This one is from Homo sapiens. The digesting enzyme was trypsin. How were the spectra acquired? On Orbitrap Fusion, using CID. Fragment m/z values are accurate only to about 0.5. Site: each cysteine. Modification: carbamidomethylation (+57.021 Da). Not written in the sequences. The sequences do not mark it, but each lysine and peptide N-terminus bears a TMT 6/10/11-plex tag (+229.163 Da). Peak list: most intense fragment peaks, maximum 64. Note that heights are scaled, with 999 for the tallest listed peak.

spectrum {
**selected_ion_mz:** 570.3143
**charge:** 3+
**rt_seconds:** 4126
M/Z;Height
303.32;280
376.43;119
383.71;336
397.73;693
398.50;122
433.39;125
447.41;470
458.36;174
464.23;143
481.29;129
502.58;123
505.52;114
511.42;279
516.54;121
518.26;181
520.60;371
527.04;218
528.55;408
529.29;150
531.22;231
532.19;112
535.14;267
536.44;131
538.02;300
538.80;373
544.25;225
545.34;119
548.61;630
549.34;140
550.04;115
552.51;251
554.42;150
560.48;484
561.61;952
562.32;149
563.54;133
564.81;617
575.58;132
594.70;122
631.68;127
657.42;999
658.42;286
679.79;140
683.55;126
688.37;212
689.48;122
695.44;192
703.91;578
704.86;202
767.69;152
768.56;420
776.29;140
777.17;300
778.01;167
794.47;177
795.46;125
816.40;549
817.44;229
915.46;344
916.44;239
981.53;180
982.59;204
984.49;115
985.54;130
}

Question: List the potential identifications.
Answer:
  LSNLHVQQQEQR [near certain, 99%]

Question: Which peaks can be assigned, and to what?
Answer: 303.32 y2, 397.73 b5++, 447.41 b6++, 458.36 y7++, 511.42 b7++, 527.04 y8++, 544.25 b3, 560.48 y4, 575.58 b8++, 657.42 b4, 658.42 b4 iso1, 688.37 y5, 689.48 y5 iso1, 703.91 b10++, 794.47 b5, 816.40 y6, 817.44 y6 iso1, 915.46 y7, 916.44 y7 iso1

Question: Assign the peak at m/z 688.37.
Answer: m/z 688.37 is assigned as y5, that is, the last 5 residues (QQEQR), charge 1+.